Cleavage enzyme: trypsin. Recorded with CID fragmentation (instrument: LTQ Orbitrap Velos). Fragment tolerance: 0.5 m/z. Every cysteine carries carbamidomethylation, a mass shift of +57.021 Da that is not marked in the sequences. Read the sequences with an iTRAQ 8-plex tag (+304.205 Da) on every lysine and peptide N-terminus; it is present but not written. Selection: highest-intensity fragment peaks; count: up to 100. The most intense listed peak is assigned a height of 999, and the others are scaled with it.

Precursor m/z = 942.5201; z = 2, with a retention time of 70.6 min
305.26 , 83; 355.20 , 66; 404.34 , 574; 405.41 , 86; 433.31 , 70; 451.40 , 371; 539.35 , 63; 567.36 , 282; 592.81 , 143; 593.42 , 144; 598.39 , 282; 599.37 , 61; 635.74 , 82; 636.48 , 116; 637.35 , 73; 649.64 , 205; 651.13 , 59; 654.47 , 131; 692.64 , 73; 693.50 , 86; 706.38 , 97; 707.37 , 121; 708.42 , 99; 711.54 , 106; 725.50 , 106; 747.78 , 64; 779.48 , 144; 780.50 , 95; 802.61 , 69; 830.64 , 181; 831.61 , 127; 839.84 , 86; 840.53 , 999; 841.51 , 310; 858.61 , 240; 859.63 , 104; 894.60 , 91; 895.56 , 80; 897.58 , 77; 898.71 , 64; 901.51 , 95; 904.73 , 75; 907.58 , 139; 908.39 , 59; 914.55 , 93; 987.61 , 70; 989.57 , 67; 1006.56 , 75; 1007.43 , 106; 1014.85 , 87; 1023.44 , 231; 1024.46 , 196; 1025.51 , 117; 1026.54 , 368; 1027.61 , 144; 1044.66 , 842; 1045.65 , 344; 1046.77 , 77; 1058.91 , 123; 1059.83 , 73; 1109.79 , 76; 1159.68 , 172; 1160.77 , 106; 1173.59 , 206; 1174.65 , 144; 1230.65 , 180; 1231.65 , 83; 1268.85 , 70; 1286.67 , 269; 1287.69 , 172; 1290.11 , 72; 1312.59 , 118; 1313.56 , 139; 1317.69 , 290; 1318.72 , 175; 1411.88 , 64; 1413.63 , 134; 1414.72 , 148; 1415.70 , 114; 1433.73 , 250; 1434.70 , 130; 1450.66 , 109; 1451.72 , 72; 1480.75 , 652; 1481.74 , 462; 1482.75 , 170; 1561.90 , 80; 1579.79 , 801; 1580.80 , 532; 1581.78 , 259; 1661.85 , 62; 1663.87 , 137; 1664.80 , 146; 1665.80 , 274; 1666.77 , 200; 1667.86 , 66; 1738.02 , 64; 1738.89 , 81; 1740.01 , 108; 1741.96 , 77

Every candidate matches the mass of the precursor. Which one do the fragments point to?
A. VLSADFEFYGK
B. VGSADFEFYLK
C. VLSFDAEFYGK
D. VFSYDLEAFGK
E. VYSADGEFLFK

Best fit: E
Matched b and y ions by option: 4 for A, 4 for B, 5 for C, 4 for D and 20 for E.

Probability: 99%
Marked peaks: 404.34: b1; 405.41: b1 M+1; 433.31: y1-H2O; 451.40: y1; 539.35: a2; 567.36: b2; 598.39: y2; 599.37: y2 M+1; 636.48: b3-H2O; 654.47: b3; 693.50: y3-H2O; 707.37: b4-H2O; 711.54: y3; 725.50: b4; 840.53: b5 or y4-H2O; 858.61: y4; 859.63: y4 M+1; 897.58: b6; 987.61: y5; 1026.54: b7; 1044.66: y6; 1045.65: y6 M+1; 1159.68: y7; 1160.77: y7 M+1; 1173.59: b8; 1174.65: b8 M+1; 1230.65: y8; 1231.65: y8 M+1; 1286.67: b9; 1287.69: b9 M+1; 1317.69: y9; 1318.72: y9 M+1; 1433.73: b10; 1434.70: b10 M+1; 1480.75: y10; 1481.74: y10 M+1